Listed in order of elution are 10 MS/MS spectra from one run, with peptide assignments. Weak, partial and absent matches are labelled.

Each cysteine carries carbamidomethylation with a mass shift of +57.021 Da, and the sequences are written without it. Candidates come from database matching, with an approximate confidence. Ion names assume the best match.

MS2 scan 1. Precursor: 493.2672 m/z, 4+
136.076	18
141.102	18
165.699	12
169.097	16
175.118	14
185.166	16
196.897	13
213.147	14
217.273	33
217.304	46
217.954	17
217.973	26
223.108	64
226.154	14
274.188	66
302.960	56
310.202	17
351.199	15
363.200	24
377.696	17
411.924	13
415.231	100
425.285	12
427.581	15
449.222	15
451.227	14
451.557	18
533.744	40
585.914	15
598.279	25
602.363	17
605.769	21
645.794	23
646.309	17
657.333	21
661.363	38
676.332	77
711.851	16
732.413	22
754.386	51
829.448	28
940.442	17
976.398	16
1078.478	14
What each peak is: 175.118 (y1+ +R), 274.188 (y2+ +V), 657.333 (y6+), 754.386 (y7+ +P), 377.696 (y7++), 940.442 (y9+ +GE), 676.332 (y13++), 451.227 (y13+++), 711.851 (y14++ +A), 226.154 (b4++), 310.202 (b6++ +PA), 602.363 (b6-NH3+)
Interpretation: KKPPPAPEGKGEPGPNDVR
ID confidence: 0.90
Other candidates: none

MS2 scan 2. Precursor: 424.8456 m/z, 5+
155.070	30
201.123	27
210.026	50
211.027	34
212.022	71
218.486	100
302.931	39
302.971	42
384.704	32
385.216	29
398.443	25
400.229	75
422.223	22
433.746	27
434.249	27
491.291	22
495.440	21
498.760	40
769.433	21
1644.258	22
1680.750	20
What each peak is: 400.229 (y3+ +PQR), 769.433 (b8+), 385.216 (b8++), 433.746 (b9++ +P), 384.704 (y6-H2O++), 498.760 (y8-NH3++), 434.249 (b9++ 13C)
Interpretation: SAKRPSAAPIKQVEEKPQR
ID confidence: 0.60
Other candidates: none

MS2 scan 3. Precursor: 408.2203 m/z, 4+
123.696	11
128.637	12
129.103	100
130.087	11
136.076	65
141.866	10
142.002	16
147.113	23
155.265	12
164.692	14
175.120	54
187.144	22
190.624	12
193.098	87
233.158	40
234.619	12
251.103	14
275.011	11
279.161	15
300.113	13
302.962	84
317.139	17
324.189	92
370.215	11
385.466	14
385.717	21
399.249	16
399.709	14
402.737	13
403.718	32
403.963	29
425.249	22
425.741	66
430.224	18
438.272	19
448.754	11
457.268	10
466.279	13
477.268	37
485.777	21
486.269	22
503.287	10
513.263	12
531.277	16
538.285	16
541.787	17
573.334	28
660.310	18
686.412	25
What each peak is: 175.120 (y1+ +R), 233.158 (y5+++), 457.268 (y7++ +SE), 485.777 (y8++ +G), 324.189 (y8+++), 317.139 (b2+ +CR), 430.224 (b3+ +L), 531.277 (b4+ +T), 660.310 (b5+ +E), 448.754 (y7-NH3++), 477.268 (y8-NH3++), 541.787 (y9-NH3++), 300.113 (b2-NH3+), 513.263 (b4-H2O+), 403.718 (p-H2O++++), 403.963 (p-NH3++++), 486.269 (int SERL)
Interpretation: CRLTEGSERLPRR
ID confidence: 0.99
Other candidates: none

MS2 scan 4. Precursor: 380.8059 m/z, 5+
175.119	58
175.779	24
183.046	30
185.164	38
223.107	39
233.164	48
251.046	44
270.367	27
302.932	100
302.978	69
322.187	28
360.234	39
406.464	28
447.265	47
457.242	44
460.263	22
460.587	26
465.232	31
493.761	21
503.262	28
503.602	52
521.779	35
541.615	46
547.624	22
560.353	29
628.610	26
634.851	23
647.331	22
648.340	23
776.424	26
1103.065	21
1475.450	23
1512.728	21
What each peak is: 175.119 (y1+ +R), 360.234 (y3+ +GK), 447.265 (y4+ +S), 560.353 (y5+ +I), 776.424 (y7+ +SE), 457.242 (y8++ +H), 634.851 (y11++ +KNL), 233.164 (a2+)
Interpretation: FLNEQKNLHSEISGKR
ID confidence: 0.90
Other candidates: none

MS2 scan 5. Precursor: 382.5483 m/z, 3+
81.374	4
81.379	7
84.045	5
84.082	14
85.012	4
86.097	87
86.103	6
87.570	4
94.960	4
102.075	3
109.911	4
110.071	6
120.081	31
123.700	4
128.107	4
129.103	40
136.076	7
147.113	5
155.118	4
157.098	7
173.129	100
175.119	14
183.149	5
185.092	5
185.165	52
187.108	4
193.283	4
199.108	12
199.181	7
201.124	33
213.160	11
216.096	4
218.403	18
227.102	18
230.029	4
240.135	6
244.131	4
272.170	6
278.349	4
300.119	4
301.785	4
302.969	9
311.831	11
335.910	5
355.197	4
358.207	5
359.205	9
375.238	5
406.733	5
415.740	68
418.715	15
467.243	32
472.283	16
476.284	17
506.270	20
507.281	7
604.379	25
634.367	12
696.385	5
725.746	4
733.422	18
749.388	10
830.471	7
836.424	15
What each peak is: 175.119 (y1+ +R), 272.170 (y2+ +P), 359.205 (y3+ +S), 506.270 (y4+ +F), 634.367 (y5+ +K), 749.388 (y6+ +D), 836.424 (y7+ +S), 418.715 (y7++), 467.243 (y8++ +P), 311.831 (y8+++), 213.160 (b2+ +LV), 185.165 (a2+), 300.119 (int PSD), 84.082 (immonium K-NH3), 86.097 (immonium L/I), 120.081 (immonium F)
Interpretation: LVPSDKFSPR
ID confidence: 0.99
Other candidates: none

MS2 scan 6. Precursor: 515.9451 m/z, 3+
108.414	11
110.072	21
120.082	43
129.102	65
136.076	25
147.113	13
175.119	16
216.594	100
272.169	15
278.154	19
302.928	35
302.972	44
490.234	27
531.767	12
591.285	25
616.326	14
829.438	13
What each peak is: 147.113 (y1+ +K), 278.154 (y2+ +M), 490.234 (y4+ +PD), 591.285 (y5+ +T), 129.102 (y1-H2O+)
Interpretation: KVIELTGDVTPDMK
ID confidence: 0.90
Other candidates: none

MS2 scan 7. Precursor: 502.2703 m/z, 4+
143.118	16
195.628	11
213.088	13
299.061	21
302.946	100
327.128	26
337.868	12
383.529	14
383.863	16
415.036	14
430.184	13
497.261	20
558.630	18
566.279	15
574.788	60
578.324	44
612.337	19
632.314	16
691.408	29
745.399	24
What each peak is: 195.628 (y3++ +SRK), 578.324 (y5+ +ST), 691.408 (y6+ +L), 574.788 (y10++), 383.529 (y10+++), 745.399 (b7+), 566.279 (y10-NH3++), 327.128 (int PDN), 383.863 (y10+++ 13C)
Interpretation: STVKISELPDNMLSTSRK
ID confidence: 0.90
Other candidates: none

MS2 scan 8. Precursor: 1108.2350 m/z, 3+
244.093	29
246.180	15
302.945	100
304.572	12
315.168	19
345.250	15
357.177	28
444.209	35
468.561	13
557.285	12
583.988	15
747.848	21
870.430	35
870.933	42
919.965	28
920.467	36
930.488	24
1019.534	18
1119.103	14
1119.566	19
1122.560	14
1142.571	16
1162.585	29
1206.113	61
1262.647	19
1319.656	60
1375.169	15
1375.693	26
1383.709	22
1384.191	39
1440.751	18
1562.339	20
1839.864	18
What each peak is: 246.180 (y2+ +VK), 345.250 (y3+ +V), 930.488 (y8+), 1142.571 (y10+ +PD), 870.430 (y15++), 919.965 (y16++ +V), 1162.585 (y21++), 1206.113 (y22++ +S), 1262.647 (y23++ +L), 1319.656 (y24++ +N), 1383.709 (y25++ +Q), 315.168 (b3+ +TVN), 444.209 (b4+ +E), 557.285 (b5+ +L), 1375.169 (y25-NH3++), 244.093 (int NE), 357.177 (int NEL), 870.933 (y15++ 13C), 920.467 (y16++ 13C)
Interpretation: TVNELQNLSSAEVVVPRDQTPDENDQVVVK
ID confidence: 0.90
Other candidates: none

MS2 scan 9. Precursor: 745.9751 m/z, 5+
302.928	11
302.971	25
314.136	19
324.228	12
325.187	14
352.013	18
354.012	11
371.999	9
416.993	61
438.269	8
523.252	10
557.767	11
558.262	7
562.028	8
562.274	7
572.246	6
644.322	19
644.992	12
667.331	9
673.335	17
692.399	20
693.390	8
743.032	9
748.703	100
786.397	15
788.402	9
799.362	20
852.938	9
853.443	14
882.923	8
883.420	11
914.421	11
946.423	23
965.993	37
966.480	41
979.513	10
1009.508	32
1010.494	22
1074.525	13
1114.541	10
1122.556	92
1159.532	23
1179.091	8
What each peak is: 788.402 (y13++), 852.938 (y14++ +E), 965.993 (y16++ +PE), 644.322 (y16+++), 1009.508 (y17++ +S), 673.335 (y17+++), 1122.556 (y19++ +PE), 748.703 (y19+++), 1179.091 (y20++ +I), 786.397 (y20+++), 799.362 (b8+), 946.423 (b9+ +F), 523.252 (b10++ +V), 1159.532 (b11+ +N), 314.136 (int PES), 324.228 (int PLI), 325.187 (int NPL), 438.269 (int NPLI), 853.443 (y14++ 13C)
Interpretation: DSENKGPAFVNPLIPESPEEEELFRQGELNKGR
ID confidence: 0.90
Other candidates: none

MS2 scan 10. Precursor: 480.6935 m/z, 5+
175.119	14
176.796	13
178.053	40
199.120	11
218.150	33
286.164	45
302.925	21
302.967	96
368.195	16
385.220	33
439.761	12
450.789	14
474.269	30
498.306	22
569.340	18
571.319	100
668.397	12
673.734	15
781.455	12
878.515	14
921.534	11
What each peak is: 175.119 (y1+ +R), 474.269 (y4+ +AVE), 571.319 (y5+ +P), 286.164 (y5++), 781.455 (y7+ +PL), 878.515 (y8+ +P), 439.761 (y8++), 385.220 (b4+), 498.306 (b5+ +I), 569.340 (b6+ +A), 368.195 (b4-NH3+)
Interpretation: KNAAIAVLEELKKLPPLPAVER
ID confidence: 0.90
Other candidates: none

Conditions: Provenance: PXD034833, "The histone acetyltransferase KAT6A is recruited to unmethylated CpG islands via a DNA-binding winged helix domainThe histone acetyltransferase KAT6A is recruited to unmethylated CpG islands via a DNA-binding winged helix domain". The biological material was derived from Homo sapiens. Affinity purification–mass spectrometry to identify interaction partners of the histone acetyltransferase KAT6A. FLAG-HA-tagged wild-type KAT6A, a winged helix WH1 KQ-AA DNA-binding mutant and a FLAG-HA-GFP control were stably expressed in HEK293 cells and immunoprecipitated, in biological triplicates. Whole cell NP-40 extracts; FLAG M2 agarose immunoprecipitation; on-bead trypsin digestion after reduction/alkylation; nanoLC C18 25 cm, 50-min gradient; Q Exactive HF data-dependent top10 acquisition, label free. Recorded for this sample: strain: HEK293; material: cells; extract: FLAG immunoprecipitation. Digestion protease: trypsin. Spectra from Q Exactive HF, fragmentation method HCD.